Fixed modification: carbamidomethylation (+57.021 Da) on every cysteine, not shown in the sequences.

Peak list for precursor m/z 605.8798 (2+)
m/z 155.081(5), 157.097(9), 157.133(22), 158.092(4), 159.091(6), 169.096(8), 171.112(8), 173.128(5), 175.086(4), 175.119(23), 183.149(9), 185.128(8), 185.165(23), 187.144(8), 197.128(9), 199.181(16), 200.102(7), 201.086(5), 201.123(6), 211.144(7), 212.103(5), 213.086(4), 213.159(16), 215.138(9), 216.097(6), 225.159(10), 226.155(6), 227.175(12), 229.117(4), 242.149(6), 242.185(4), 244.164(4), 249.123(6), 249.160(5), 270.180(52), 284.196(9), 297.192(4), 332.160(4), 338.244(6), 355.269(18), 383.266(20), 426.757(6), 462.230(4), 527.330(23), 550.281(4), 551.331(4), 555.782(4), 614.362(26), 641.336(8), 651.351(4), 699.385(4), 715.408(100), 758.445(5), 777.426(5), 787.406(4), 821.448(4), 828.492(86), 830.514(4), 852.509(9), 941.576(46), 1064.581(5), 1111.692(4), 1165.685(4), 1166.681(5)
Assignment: VGIIITSPALAR, probability 0.99
Modifications: none | Elemental formula: C55H99N15O15 | Mass error: +0.4 ppm | Cleavages seen: 7 of 11 | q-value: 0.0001 | Stretches of unproven order: V1-G2, P8-A11
Fragment annotation: b2 157.10 | int. AL-CO 157.13 | y1-NH3 158.09 | int. PA 169.10 | int. GI 171.11 | y1 175.12 | int. AL 185.13 | int. IT-CO 187.14 | int. IT-H2O 197.13 | int. II-CO 199.18 | int. IT 215.14 | int. II 227.18 | a3 242.19 | b3 270.18 | int. GII 284.20 | a4 355.27 | b4 383.27 | y5 527.33 | y6 614.36 | y7 715.41 | y8 828.49 | y9 941.58

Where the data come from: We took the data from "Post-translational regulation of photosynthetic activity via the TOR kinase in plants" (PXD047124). The specimen is from Nicotiana benthamiana. Sample details: material: leaf; treatment: biotin labelling; time: 2 h; extract: streptavidin enrichment of biotinylated proteins. The digestion used trypsin. These are HCD spectra acquired on Q Exactive.